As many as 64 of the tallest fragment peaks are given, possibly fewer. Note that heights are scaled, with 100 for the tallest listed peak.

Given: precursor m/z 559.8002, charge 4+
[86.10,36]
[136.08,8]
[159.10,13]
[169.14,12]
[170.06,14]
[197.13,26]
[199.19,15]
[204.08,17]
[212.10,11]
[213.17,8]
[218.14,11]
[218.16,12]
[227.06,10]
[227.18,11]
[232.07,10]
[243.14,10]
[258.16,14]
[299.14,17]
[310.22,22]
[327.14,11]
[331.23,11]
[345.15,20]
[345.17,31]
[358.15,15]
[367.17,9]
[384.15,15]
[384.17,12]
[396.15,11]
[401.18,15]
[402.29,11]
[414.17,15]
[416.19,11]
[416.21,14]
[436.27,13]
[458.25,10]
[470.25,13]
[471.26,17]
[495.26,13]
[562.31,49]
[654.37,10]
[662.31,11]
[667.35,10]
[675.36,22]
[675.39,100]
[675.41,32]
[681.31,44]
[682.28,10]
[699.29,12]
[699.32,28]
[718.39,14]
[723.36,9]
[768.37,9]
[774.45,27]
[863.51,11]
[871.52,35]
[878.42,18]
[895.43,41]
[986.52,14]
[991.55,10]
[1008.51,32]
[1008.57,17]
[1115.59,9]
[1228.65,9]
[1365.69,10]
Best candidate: WVDPNSPVLLEDPVLC[+57.0215]ALAK - 99%
PTMs: carbamidomethylation on C16 | Calculated monoisotopic mass: 2235.1609 Da | Mass error: +4.8 ppm | Matched intensity: 51% | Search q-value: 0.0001 | Neutral mass: 2235.172 Da | Residues the ladder does not order: W1-D3, P4-S6, P7-V8, C16-A17, L18-K20
Fragment ions:
- 86.10: Imm-L/I
- 169.14: internal PV-CO
- 197.13: internal PV
- 204.08: internal C[+57.0215]A-CO
- 212.10: internal PN
- 227.18: internal LL
- 232.07: internal C[+57.0215]A
- 258.16: a2
- 331.23: y3
- 401.18: b3
- 495.26: internal PNSPV
- 562.31: y5
- 675.39: y6
- 681.31: b6-H2O
- 682.28: b6-NH3
- 699.32: b6
- 774.45: y7
- 871.52: y8
- 895.43: b8
- 986.52: y9
- 1008.51: b9
- 1115.59: y10
- 1228.65: y11
- 1365.69: b12

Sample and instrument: Derived from Homo sapiens. Cleaved with trypsin. Instrument of acquisition: TripleTOF 5600.